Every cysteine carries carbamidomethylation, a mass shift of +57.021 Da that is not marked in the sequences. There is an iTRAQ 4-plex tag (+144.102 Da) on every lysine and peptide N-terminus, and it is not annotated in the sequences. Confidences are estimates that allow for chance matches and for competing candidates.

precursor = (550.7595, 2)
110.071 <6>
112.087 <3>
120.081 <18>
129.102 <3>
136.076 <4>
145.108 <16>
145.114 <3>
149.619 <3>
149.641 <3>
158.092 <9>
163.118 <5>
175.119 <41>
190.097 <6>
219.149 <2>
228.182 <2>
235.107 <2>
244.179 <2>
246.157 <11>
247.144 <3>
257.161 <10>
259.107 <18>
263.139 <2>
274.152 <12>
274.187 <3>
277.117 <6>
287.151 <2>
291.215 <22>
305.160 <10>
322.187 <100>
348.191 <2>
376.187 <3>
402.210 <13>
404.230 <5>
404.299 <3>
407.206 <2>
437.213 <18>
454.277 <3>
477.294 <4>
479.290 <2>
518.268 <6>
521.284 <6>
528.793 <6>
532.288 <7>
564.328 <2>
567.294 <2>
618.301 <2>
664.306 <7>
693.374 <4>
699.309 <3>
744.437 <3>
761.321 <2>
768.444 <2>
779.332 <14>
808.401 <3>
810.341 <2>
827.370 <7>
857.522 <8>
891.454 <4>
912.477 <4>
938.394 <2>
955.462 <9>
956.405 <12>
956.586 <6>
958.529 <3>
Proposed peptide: EQFN(+0.98)DFR
ID confidence: very high
Matched intensity: 58% | Source protein: Reticulocalbin-1 (Rcn1, Q05186) | Residues: 244-250 | Neutral mass: 1099.504 Da | Stretches of unproven order: F3-N4
What each peak is: 322.187 y2, 175.119 y1, 437.213 y3, 120.081 immonium F, 145.108 intact tag, 779.332 b5, 402.210 b2, 274.152 b1, 246.157 a1, 305.160 y2-NH3, 158.092 y1-NH3, 664.306 b4, 827.370 y6, 521.284 a3, 699.309 y5, 112.087 immonium R-NH3, 810.341 y6-NH3, 761.321 b5-H2O

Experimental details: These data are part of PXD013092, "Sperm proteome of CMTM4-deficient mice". Sample origin: Mus musculus. Sample conditions: material: sperm; itraq mix: Cmtm4 knockout and wild type. The peptides result from digestion with trypsin. The measurements were made on Q Exactive.